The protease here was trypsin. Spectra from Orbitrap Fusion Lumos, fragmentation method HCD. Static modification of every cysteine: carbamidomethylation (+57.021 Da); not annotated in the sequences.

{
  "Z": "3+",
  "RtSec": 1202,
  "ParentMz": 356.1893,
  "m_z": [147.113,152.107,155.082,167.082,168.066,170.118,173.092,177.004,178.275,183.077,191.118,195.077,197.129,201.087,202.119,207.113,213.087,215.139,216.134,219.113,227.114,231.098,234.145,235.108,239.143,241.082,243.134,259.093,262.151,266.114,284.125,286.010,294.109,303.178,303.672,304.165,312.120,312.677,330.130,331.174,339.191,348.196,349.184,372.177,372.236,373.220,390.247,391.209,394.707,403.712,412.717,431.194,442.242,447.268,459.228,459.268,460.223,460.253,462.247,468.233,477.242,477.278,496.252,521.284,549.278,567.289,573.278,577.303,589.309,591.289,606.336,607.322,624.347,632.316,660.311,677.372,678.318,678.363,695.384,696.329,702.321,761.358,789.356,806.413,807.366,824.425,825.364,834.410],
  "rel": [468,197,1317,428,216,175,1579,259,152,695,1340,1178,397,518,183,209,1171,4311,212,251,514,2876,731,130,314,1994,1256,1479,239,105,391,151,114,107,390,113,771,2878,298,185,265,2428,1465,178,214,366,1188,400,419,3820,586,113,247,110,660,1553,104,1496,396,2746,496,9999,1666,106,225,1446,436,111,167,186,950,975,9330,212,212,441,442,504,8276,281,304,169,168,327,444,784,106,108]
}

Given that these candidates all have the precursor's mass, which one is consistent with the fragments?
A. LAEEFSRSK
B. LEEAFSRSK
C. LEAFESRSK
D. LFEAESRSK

Option B, LEEAFSRSK.

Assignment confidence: firm
What each peak is:
mz,ion
147.113,y1 +K
234.145,y2 +S
390.247,y3 +R
477.278,y4 +S
239.143,y4 2+
624.347,y5 +F
312.677,y5 2+
695.384,y6 +A
348.196,y6 2+
824.425,y7 +E
412.717,y7 2+
477.242,y8 2+ +E
243.134,b2 +LE
372.177,b3 +E
216.134,y2-H2O
372.236,y3-H2O
373.220,y3-NH3
459.268,y4-H2O
460.253,y4-NH3
606.336,y5-H2O
607.322,y5-NH3
303.672,y5-H2O 2+
304.165,y5-NH3 2+
677.372,y6-H2O
678.363,y6-NH3
339.191,y6-H2O 2+
806.413,y7-H2O
403.712,y7-H2O 2+
468.233,y8-H2O 2+
215.139,a2
173.092,internal-EA-CO
183.077,internal-EA-H2O
191.118,internal-AF-CO
201.087,internal-EA
207.113,internal-FS-CO
219.113,internal-AF
231.098,internal-EE-CO
235.108,internal-FS
241.082,internal-EE-H2O
259.093,internal-EE
312.120,internal-EEA-H2O
330.130,internal-EEA
331.174,internal-SRS
391.209,internal-FSR
462.247,internal-AFSR